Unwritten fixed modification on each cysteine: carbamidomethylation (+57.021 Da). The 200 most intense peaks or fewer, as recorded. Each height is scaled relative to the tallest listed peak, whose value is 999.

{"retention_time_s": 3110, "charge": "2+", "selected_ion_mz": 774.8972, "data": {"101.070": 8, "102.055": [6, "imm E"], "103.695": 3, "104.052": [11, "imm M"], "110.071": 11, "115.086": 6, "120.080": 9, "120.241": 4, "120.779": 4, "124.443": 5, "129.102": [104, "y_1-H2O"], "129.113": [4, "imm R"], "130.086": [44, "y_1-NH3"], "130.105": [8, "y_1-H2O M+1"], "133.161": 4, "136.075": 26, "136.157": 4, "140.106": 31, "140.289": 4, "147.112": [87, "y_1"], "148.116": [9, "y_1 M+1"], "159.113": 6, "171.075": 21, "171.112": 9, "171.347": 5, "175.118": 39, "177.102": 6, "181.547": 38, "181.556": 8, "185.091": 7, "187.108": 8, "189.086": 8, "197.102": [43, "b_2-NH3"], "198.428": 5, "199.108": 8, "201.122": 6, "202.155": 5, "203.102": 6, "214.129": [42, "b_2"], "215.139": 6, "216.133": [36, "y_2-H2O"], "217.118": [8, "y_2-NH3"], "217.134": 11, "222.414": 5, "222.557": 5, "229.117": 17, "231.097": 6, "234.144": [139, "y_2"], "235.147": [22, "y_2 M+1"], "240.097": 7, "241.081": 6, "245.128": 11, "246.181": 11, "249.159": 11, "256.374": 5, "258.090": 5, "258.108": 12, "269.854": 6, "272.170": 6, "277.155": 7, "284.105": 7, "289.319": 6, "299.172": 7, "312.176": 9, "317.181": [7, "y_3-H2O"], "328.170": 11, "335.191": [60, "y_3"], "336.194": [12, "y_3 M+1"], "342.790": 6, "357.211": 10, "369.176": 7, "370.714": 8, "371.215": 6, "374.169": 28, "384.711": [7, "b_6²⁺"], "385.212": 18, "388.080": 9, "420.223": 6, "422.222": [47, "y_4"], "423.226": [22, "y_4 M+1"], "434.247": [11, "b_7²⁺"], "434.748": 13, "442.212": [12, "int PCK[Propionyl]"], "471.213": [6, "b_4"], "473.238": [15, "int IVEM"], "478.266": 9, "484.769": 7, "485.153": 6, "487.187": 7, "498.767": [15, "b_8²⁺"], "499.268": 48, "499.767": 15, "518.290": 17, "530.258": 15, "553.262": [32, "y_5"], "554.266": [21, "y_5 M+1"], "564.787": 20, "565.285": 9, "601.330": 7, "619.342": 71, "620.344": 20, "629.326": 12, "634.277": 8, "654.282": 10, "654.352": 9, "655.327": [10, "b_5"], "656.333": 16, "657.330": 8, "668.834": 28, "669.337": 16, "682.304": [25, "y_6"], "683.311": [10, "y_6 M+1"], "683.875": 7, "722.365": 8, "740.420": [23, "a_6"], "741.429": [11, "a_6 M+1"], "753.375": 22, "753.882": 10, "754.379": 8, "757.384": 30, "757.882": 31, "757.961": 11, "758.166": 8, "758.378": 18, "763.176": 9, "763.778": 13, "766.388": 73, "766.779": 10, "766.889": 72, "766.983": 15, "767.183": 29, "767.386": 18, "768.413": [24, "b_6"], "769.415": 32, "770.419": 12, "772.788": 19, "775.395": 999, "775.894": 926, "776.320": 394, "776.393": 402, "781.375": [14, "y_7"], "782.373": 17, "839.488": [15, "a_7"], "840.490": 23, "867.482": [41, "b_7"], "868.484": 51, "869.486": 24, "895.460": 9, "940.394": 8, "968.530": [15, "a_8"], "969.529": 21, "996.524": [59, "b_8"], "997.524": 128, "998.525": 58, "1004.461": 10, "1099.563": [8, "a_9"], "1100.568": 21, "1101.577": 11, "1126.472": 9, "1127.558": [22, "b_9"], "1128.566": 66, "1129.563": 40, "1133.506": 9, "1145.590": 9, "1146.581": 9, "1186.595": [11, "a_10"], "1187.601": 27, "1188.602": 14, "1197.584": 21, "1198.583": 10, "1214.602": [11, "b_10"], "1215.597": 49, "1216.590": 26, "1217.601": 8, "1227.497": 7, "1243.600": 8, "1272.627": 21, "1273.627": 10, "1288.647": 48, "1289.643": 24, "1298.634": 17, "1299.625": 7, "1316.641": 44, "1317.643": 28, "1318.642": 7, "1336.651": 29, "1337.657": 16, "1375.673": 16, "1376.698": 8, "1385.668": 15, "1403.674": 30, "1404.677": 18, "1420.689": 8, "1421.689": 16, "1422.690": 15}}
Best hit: GRPCK[Propionyl]IVEMSTSK, 90%
Modified residues: propionylation on K5
Calculated monoisotopic mass: 1547.7800 Da
Cleavages seen: 10 of 12
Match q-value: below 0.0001
Precursor neutral mass: 1547.780 Da
Order not fixed by the main ion series: G1-R2, P3-C4

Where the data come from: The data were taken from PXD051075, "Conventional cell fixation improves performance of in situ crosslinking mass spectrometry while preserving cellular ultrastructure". Organisms in this study: Escherichia coli and Homo sapiens. Experimental condition: strain: A549; material: cells; treatment: no fixation; dose: 1 mM labeling reagent; time: 30 min labeling; medium: Ham's F-12K with 10% FBS. The proteins underwent trypsin digestion. The measurements used Orbitrap Eclipse as the mass spectrometer and HCD for fragmentation.